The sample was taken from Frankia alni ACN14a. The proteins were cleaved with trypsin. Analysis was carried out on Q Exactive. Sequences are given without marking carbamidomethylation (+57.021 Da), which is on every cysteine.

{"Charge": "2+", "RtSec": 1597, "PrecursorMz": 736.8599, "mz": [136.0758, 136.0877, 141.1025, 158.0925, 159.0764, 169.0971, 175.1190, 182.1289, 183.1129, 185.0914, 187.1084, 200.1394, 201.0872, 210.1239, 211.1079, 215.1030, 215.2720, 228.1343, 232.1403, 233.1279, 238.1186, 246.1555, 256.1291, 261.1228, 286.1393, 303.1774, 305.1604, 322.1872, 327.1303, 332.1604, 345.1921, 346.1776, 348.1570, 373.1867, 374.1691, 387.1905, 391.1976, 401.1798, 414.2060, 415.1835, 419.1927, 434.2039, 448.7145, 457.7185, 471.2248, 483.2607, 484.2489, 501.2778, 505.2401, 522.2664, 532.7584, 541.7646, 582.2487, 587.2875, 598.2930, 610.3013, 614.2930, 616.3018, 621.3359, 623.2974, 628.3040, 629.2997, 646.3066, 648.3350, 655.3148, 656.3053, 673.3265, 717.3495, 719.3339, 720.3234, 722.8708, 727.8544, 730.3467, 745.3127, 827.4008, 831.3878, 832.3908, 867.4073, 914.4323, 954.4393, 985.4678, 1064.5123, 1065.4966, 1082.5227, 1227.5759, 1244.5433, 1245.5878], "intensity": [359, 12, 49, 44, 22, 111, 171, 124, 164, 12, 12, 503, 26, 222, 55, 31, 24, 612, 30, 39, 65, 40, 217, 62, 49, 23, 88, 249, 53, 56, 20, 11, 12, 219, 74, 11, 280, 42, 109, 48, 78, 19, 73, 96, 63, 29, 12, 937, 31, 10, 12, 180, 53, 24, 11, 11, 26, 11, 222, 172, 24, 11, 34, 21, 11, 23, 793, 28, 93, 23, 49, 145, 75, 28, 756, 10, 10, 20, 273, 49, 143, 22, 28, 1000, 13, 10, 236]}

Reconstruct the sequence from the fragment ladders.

The precursor at m/z 736.8599, charge 2+, has a neutral mass of 1471.705 Da.

The y series is read from the C-terminus and starts from water plus a proton (19.018):
y1 175.1190: +156.1012 = R
y2 232.1403: +57.0213 = G
y3 303.1774: +71.0371 = A
y5 501.2778: +198.1004 = a gap that may be P + T (this step gives no order)
y6 616.3018: +115.0240 = D
y7 673.3265: +57.0247 = G
y8 730.3467: +57.0202 = G
y9 827.4008: +97.0541 = P
y10 914.4323: +87.0315 = S
y11 985.4678: +71.0355 = A
y12 1082.5227: +97.0549 = P
y13 1245.5878: +163.0651 = Y
Remainder from the last y ion to MH+: 227.12 = a gap that may be A + R, or L/I + N, or Q + V (this step gives no order)

b series | from N-terminus | start H+ (1.007):
b2 228.1343: +227.1270 = a gap that may be A + R, or L/I + N, or Q + V (this step gives no order)
b3 391.1976: +163.0633 = Y

So far the sequence reads [227.1270 Da]YPASPGGD[198.1004 Da]AGR, with masses in place of the unread parts.

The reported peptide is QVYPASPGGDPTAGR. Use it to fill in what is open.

227.1270 Da is QV, whose residues add up to 227.127.
198.1004 Da is PT, whose residues add up to 198.100.
Total: 1471.706 Da calculated, 1471.705 Da from the precursor.

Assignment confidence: very high, 99%
Assigned peaks:
- 136.0758: imm. Y
- 141.1025: PA-CO internal
- 158.0925: y1-NH3
- 159.0764: AS internal
- 169.0971: PA internal
- 175.1190: y1
- 185.0914: SP internal
- 200.1394: a2
- 210.1239: b2-H2O
- 211.1079: b2-NH3
- 228.1343: b2
- 232.1403: y2
- 233.1279: YP-CO internal
- 238.1186: PAS-H2O internal
- 256.1291: PAS internal
- 261.1228: YP internal
- 303.1774: y3
- 327.1303: PGGD internal
- 332.1604: YPA internal
- 373.1867: b3-H2O
- 374.1691: b3-NH3
- 391.1976: b3
- 414.2060: y9²⁺
- 419.1927: YPAS internal
- 448.7145: y10-H2O²⁺
- 457.7185: y10²⁺
- 471.2248: b4-NH3
- 484.2489: y5-NH3
- 501.2778: y5
- 532.7584: y12-H2O²⁺
- 541.7646: y12²⁺
- 598.2930: y6-H2O
- 614.2930: y13-H2O²⁺
- 616.3018: y6
- 623.2974: y13²⁺
- 628.3040: b6-H2O
- 655.3148: y7-H2O
- 656.3053: y7-NH3
- 673.3265: y7
- 727.8544: p-H2O²⁺
- 730.3467: y8
- 827.4008: y9
- 914.4323: y10
- 954.4393: b10-H2O
- 985.4678: y11
- 1064.5123: y12-H2O
- 1065.4966: y12-NH3
- 1082.5227: y12
- 1227.5759: y13-H2O
- 1245.5878: y13